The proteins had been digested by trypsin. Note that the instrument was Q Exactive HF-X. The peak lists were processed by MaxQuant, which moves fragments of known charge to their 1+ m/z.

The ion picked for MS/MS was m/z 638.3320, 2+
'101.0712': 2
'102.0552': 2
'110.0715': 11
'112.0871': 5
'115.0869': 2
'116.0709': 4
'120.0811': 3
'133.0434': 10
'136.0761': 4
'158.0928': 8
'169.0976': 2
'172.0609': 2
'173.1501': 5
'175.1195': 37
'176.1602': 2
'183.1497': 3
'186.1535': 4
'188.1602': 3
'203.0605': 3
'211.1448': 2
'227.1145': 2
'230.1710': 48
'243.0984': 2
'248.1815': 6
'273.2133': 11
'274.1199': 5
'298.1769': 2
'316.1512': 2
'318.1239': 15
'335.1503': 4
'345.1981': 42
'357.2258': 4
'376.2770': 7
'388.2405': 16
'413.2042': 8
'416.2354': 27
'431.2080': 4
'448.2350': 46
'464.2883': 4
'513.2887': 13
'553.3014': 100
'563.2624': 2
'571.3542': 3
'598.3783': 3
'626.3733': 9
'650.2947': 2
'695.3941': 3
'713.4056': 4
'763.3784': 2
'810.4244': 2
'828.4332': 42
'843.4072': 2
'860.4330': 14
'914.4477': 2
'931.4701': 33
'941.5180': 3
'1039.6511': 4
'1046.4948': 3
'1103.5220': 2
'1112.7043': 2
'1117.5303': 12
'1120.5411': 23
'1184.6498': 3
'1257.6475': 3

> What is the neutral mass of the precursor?
That works out to 1274.649 Da: (m/z − 1.00728) × 2.

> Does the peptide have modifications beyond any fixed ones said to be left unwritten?
Yes, the peptide carries a TMT 6/10/11-plex tag on the N-terminus and carbamidomethylation on C8.

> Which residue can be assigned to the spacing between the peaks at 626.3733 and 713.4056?
The difference is 87.0323, which corresponds to serine (S), residue mass 87.0320.

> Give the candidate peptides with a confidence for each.
[TMT6plex]-DAPLSDLC[Carbamidomethyl]R (confident)

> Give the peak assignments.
{"y1": 175.1195, "y2": 335.1503, "y3": 448.2350, "y4": 563.2624, "y5": 650.2947, "y6": 763.3784, "y7": 860.4330, "y8": 931.4701, "b1": 345.1981, "b2": 416.2354, "b3": 513.2887, "b4": 626.3733, "b5": 713.4056, "b6": 828.4332, "b7": 941.5180, "y1-NH3": 158.0928, "y2-NH3": 318.1239, "y3-NH3": 431.2080, "y7-NH3": 843.4072, "y8-NH3": 914.4477, "b5-H2O": 695.3941, "b6-H2O": 810.4244, "a2": 388.2405, "a4": 598.3783, "AP internal": 169.0976, "PL-CO internal": 183.1497, "PL internal": 211.1448, "PLS internal": 298.1769, "LSD internal": 316.1512, "PLSD internal": 413.2042, "immonium R-NH3": 112.0871, "immonium C(cam)": 133.0434, "whole tag": 230.1710}

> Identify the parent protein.
Terminal nucleotidyltransferase 4B (TENT4B, Q8NDF8), residues 564 to 572.

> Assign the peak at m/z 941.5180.
The ion at m/z 941.5180 is b7, corresponding to the first 7 residues (DAPLSDL), charge 1+.